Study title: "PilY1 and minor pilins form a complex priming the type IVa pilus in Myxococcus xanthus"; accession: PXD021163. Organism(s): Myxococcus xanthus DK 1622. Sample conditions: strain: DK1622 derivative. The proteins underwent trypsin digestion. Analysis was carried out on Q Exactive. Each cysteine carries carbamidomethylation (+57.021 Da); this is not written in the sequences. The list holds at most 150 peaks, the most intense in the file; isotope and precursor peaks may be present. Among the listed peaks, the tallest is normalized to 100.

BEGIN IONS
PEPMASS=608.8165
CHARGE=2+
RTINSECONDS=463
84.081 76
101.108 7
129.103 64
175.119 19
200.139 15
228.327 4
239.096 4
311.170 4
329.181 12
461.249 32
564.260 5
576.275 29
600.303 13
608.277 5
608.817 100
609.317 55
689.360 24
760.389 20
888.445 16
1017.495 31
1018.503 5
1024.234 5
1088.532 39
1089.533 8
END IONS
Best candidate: KAEQAIDSGAAR (confidence 0.99)
Modified residues: none | Calculated monoisotopic mass: 1215.6208 Da | Precursor mass error: -1.9 ppm | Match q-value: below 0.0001
Identified fragments:
m/z 175.12: y(1)
m/z 461.25: y(5)
m/z 576.28: y(6)
m/z 689.36: y(7)
m/z 760.39: y(8)
m/z 888.45: y(9)
m/z 1017.50: y(10)
m/z 1088.53: y(11)
m/z 200.14: b(2)
m/z 329.18: b(3)
m/z 311.17: b(3)-H2O
m/z 101.11: a(1)
m/z 600.30: parent-NH3++
m/z 608.82: parent++
m/z 84.08: imm K-NH3
m/z 609.32: parent++ 13C
m/z 1018.50: y(10) 13C
m/z 1089.53: y(11) 13C